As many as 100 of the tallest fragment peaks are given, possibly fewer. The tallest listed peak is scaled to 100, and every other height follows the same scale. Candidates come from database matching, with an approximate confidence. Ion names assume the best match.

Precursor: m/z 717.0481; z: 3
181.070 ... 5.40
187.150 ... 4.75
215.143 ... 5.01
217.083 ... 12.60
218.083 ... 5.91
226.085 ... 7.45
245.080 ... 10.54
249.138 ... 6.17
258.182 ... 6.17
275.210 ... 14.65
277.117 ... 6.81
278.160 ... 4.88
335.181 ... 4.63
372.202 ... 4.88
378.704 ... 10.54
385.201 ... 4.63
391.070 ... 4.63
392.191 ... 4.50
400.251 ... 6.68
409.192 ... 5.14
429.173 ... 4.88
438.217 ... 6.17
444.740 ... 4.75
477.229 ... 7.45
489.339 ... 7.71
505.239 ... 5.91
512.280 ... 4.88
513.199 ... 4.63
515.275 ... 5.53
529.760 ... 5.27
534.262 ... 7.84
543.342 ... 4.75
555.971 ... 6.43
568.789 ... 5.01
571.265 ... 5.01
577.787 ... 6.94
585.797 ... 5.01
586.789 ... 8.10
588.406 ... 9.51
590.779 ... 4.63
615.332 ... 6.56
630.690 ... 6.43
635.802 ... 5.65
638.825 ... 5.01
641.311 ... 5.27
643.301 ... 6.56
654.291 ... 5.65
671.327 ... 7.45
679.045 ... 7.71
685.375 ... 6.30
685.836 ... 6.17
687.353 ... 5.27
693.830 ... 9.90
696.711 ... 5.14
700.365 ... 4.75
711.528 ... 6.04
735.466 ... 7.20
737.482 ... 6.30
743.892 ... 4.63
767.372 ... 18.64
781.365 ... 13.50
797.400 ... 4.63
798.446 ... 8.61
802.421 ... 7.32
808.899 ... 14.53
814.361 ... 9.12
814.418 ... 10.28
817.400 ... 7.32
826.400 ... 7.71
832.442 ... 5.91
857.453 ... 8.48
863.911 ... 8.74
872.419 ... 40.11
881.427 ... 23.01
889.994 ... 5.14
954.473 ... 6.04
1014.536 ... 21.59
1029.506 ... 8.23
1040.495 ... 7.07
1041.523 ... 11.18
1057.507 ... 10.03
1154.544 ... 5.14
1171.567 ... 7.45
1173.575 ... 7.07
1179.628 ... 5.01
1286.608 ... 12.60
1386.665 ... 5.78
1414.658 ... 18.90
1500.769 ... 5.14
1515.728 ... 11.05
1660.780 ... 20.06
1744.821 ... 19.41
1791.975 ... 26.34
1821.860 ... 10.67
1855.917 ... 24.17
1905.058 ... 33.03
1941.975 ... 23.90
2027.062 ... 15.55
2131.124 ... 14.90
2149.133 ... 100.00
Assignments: 275.210 (y2+), 489.339 (y4+), 588.406 (y5+), 735.466 (y6+), 1791.975 (y15+), 1905.058 (y16+), 245.080 (b2+), 378.704 (b6++), 857.453 (b7+), 1171.567 (b10+), 643.301 (b11++), 1414.658 (b12+), 781.365 (b13++), 1660.780 (b14+), 881.427 (b15++), 258.182 (y2-NH3+), 954.473 (b8-NH3+), 1154.544 (b10-NH3+), 1744.821 (b15-NH3+), 872.419 (b15-H2O++), 217.083 (a2+), 1386.665 (a12+), 2149.133 (prec+), 372.202 (int. RTN), 429.173 (int. NAEN)
Top candidate: DEINKRTNAENEFVTIKK
Assignment confidence: 98%
Runners-up: none
Elemental formula: C92H153N27O32
Monoisotopic mass: 2148.1175 Da
Mass error: +2.3 ppm
Intensity explained: 42%
Backbone bonds with an ion: 11 of 17
Order not shown by the fragments: D1-E2, N4-R6, N8-E10

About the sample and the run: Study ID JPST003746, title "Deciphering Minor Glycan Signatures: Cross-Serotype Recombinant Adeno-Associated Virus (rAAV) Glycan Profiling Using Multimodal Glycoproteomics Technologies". Conditions of this sample: organism: adeno-associated virus (recombinant vector); material: purified recombinant AAV vector preparation. The enzyme used for digestion was Asp-N. Instrument | timsTOF fleX MALDI-2.